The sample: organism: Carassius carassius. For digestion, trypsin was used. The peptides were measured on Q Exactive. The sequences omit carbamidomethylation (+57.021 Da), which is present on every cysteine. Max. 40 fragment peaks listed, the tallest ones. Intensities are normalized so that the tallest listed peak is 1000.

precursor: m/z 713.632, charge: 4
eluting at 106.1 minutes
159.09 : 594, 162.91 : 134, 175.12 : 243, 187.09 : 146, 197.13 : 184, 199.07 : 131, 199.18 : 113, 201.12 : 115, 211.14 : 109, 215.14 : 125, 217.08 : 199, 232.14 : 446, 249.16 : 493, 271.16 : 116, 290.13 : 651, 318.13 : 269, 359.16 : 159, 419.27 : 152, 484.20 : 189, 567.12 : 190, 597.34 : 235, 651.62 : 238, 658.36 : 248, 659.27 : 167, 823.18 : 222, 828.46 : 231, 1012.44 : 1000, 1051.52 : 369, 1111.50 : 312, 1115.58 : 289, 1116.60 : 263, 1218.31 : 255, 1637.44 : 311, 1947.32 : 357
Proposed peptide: LRTPEQGADTVVWLAVSEAAVKNPSGR 0.60
Peak assignments: 175.12 (y1), 232.14 (y2), 658.36 (y6), 1115.58 (y11), 597.34 (b5), 1051.52 (b10-H2O), 359.16 (internal SEAA), 159.09 (imm W)